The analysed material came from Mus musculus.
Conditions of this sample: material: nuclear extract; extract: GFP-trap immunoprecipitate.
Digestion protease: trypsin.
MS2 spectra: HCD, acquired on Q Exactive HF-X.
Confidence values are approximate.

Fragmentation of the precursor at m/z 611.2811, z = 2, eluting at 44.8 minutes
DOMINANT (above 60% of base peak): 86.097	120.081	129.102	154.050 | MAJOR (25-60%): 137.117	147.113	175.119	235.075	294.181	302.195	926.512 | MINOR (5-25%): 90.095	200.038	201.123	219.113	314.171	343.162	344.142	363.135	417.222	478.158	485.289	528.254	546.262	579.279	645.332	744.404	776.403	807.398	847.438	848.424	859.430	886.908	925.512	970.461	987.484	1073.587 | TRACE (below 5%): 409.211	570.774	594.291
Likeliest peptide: SM(ox)QDVVEDFK(+8)
How sure: 99%
Also possible: none
Mods: oxidation on M2 and a heavy SILAC label on K10; Calculated mass: 1220.5475 Da; Precursor error: +0.2 ppm; Backbone bonds with an ion: 7 of 9; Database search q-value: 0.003; Protein match: Keratin 90 (Krt90, E9Q1Z0); Position in protein: 219-228; Species: Mus musculus
Ion assignments:
302.195 → y2
417.222 → y3
546.262 → y4
645.332 → y5
744.404 → y6
859.430 → y7
987.484 → y8
235.075 → b2
363.135 → b3
478.158 → b4
137.117 → y1-H2O
528.254 → y4-H2O
314.171 → y5-H2O²⁺
970.461 → y8-NH3
579.279 → prec-CH4SO²⁺
343.162 → int(QDV)
344.142 → int(VED)
120.081 → imm F